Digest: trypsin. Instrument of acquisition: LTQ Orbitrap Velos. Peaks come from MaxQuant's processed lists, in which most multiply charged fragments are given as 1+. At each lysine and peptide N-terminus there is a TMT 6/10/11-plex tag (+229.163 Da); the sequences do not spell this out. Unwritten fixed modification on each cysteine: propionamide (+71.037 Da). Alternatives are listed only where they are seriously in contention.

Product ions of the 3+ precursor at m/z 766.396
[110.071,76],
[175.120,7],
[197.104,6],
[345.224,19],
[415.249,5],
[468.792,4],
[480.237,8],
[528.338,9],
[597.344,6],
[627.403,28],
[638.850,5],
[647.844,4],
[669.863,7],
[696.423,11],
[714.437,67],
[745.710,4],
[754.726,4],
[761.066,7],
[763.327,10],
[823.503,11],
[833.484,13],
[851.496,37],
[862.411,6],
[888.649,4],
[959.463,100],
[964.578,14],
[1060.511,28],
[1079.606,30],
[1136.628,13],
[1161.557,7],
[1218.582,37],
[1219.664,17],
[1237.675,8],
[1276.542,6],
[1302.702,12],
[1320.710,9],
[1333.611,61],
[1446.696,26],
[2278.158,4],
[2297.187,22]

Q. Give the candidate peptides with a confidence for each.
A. NALVSHLDGTTPVCEDIGR (prob. 0.99)

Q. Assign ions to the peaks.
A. 175.120 y1, 345.224 y3, 862.411 y7, 959.463 y8, 480.237 y8^2, 1060.511 y9, 1161.557 y10, 1218.582 y11, 1333.611 y12, 1446.696 y13, 415.249 b2, 528.338 b3, 627.403 b4, 714.437 b5, 851.496 b6, 964.578 b7, 1079.606 b8, 1136.628 b9, 1237.675 b10, 669.863 b11^2, 696.423 b5-H2O, 833.484 b6-H2O, 1219.664 b10-H2O, 1320.710 b11-H2O, 823.503 a6, 2297.187 prec, 110.071 imm. H

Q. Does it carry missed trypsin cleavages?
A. Missed cleavages: none.

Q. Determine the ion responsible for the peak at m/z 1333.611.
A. The ion y12 gives the peak at m/z 1333.611; it corresponds to the last 12 residues (DGTTPVCEDIGR), charge 1+.

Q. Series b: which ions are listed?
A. b2, b3, b4, b5, b6, b7, b8, b9, b10 and b11.

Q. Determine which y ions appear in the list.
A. y1, y3, y7, y8, y9, y10, y11, y12 and y13.